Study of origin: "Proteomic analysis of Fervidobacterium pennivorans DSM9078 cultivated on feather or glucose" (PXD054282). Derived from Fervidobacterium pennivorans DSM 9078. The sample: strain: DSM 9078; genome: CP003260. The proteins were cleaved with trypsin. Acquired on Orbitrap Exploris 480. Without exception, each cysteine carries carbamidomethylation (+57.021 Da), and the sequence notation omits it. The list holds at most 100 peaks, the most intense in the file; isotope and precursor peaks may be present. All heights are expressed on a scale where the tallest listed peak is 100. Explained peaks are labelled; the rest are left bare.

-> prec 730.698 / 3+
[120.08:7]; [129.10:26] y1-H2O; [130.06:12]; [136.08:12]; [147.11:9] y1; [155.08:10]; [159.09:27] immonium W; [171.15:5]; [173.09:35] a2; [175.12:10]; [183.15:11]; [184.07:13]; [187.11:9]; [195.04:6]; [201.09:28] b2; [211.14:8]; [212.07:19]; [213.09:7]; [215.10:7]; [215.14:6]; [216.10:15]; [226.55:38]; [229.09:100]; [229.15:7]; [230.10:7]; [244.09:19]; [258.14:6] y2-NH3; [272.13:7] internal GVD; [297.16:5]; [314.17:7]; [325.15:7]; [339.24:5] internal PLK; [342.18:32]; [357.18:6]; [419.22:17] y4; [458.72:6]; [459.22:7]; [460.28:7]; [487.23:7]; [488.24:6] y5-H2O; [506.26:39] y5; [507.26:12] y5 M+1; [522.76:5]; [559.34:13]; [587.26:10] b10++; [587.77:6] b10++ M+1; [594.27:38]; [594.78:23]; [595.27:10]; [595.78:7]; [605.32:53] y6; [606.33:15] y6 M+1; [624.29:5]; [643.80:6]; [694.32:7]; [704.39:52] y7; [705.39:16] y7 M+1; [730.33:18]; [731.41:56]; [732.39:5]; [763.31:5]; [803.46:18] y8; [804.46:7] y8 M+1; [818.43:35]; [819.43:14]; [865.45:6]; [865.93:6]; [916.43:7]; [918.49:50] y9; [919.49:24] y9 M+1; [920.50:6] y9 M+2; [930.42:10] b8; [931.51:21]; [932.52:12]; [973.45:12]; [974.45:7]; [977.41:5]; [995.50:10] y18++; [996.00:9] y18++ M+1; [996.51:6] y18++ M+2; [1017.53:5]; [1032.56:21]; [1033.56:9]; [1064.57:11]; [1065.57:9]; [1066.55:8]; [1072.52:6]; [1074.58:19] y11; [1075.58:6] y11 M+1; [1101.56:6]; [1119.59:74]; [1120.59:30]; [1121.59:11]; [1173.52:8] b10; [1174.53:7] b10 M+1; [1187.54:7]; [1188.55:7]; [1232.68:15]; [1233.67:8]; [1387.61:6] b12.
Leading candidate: AEPLKM(+15.99)DEWGVDVVVSGSQK
Certainty: fairly high, 95%
PTMs: oxidation on M6 | Formula: C95H152N24O33S | Monoisotopic mass: 2189.0674 Da | Cleavages seen: 11 of 19 | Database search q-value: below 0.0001 | Peptide ends: one end was not made by the enzyme